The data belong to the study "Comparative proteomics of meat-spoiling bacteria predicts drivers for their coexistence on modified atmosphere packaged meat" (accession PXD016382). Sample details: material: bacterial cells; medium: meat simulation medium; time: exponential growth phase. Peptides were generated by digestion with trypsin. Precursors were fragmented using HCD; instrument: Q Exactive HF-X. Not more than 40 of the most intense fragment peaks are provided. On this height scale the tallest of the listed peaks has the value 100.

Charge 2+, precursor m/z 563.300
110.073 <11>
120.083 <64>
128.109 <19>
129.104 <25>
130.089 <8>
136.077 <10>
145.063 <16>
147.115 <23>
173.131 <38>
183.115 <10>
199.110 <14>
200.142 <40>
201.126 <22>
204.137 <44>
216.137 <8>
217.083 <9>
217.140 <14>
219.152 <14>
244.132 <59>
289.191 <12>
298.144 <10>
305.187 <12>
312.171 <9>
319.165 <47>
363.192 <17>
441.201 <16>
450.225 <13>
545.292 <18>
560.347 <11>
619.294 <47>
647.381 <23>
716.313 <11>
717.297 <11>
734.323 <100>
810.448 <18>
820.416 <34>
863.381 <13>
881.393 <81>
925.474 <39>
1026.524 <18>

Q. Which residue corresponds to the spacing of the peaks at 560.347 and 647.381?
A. Taking the difference yields 87.034, in agreement with serine (S), residue mass 87.032.

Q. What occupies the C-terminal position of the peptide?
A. Residue: lysine (K).

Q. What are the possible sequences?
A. VTDYSSAIAAK
Chance of being right: 99%

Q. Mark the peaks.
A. 200.142: y2-H2O+ | 925.474: y9+ | 173.131: a2+ | 129.104: y1-H2O+ | 147.115: y1+ | 647.381: y7+ | 201.126: b2+ | 1026.524: y10+ | 810.448: y8+ | 289.191: y3+ | 560.347: y6+ | 136.077: Imm-Y | 183.115: b2-H2O+ | 298.144: b3-H2O+ | 130.089: y1-NH3+

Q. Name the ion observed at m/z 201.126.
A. The ion observed at m/z 201.126 is b2+. It represents the first 2 residues (VT), charge 1+.

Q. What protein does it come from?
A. DNA polymerase III PolC-type (polC, A0AB35G065, Leuconostoc gelidum), residues 259 to 269; the same sequence is also encoded elsewhere (other genes: 1).